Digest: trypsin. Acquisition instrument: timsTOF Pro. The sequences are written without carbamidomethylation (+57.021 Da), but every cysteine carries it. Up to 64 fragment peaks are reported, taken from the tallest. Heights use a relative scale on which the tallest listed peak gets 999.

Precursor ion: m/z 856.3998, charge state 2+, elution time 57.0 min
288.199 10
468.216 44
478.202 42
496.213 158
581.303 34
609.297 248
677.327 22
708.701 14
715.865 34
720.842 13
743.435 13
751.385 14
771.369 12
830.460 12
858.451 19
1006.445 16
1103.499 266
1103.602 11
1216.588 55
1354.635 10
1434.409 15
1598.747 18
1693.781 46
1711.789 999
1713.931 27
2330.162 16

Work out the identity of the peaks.
288.199 -> y2, 468.216 -> y7 2+, 478.202 -> b5-H2O, 496.213 -> b5, 581.303 -> a6, 609.297 -> b6, 677.327 -> y5, 720.842 -> y12 2+, 771.369 -> y13 2+, 1006.445 -> y8, 1103.499 -> y9, 1216.588 -> y10, 1598.747 -> y14, 1711.789 -> p

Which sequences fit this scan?
1. (ac)-AGTSHIPAEEMEELR (99%)

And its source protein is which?
Plastin-2 (LOC113109190, A0A6P6Q976, Carassius auratus), residues 2 to 16 (not unique: other genes encoding it, 2).

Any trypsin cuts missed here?
Count: 0.